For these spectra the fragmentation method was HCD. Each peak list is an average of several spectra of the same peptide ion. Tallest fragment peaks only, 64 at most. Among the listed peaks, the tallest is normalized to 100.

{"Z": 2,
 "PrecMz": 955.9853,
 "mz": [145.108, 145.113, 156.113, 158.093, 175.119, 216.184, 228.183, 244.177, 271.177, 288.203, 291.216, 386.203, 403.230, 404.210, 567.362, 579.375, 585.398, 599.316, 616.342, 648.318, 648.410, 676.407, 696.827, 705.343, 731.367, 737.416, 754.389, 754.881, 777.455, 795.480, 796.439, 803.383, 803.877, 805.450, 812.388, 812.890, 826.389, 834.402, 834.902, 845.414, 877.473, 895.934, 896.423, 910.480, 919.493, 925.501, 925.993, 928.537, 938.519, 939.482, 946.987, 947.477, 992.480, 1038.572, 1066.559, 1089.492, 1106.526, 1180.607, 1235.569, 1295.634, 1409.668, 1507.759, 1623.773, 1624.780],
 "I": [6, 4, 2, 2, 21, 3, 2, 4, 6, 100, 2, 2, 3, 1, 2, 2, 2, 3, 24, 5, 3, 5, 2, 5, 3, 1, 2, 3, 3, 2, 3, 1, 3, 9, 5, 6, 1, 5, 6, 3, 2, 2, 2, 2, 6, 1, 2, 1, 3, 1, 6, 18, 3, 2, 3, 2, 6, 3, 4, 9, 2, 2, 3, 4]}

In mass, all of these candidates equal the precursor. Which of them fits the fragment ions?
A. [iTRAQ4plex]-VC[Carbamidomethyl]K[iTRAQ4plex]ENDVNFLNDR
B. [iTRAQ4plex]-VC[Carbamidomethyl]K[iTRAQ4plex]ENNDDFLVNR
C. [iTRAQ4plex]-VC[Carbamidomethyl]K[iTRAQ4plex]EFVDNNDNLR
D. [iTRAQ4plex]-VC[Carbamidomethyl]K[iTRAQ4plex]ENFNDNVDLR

The peptide is [iTRAQ4plex]-VC[Carbamidomethyl]K[iTRAQ4plex]ENFNDNVDLR (D). The counts of b and y ions that match are 13 for A, 12 for B, 13 for C and 26 for D.

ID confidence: 99%
Fragment matches:
145.108: whole tag
158.093: y(1)-NH3
175.119: y(1)
216.184: a(1)
244.177: b(1)
271.177: y(2)-NH3
288.203: y(2)
386.203: b(2)-H2O
403.230: y(3)
404.210: b(2)
599.316: y(5)-NH3
616.342: y(5)
648.318: b(8)++
648.410: a(3)
676.407: b(3)
696.827: b(9)-NH3++
705.343: b(9)++
731.367: y(6)
754.389: y(11)++
754.881: b(10)++
777.455: a(4)
803.383: b(11)-H2O++
803.877: b(11)-NH3++
805.450: b(4)
812.388: b(11)++
812.890: b(11)++ M+1
834.402: y(12)++
834.902: y(12)++ M+1
845.414: y(7)
919.493: b(5)
946.987: precursor-H2O++
947.477: precursor-NH3++
992.480: y(8)
1038.572: a(6)
1066.559: b(6)
1089.492: y(9)-NH3
1106.526: y(9)
1180.607: b(7)
1235.569: y(10)
1295.634: b(8)
1409.668: b(9)
1507.759: y(11)
1623.773: b(11)
1624.780: b(11) M+1